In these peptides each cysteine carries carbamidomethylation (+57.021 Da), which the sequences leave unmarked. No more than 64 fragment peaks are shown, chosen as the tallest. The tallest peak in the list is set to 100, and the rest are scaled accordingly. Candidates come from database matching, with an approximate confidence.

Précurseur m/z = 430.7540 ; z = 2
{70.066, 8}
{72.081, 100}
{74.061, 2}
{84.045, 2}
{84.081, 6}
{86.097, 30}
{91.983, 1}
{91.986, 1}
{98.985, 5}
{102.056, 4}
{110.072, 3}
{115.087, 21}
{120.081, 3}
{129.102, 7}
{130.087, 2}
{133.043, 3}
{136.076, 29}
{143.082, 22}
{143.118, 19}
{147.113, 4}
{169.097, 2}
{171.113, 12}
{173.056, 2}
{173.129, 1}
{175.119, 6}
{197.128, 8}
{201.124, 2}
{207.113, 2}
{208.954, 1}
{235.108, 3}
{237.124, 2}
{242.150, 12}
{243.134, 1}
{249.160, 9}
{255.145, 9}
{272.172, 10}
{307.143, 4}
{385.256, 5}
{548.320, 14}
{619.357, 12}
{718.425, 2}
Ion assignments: Imm-P (70.066), Imm-V (72.081), Imm-L/I (86.097), a2 (115.087), Imm-Y (136.076), b2 (143.082), int(AV-CO) (143.118), int(AV) (171.113), y1 (175.119), int(AY-CO) (207.113), int(AY) (235.108), b3 (242.150), y2-NH3 (255.145), y2 (272.172), y3 (385.256), y4 (548.320), y5 (619.357), y6 (718.425)
Possible identities:
1. AAVAYIPR (high)
Modifications: none; Formula: C40H65N11O10; Error: +2.2 ppm; Matched intensity: 81%; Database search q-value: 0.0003; Source protein: GTP cyclohydrolase 1 (folE, A0A191W7W5); Location: 120-127; Protein's organism: Vibrio anguillarum; Residues the ladder does not order: none

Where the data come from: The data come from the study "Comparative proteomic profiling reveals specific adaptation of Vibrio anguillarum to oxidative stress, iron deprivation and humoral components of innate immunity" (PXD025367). Taxonomy: Vibrio anguillarum. Protein cleavage by trypsin. Spectra from Q Exactive, fragmentation method HCD.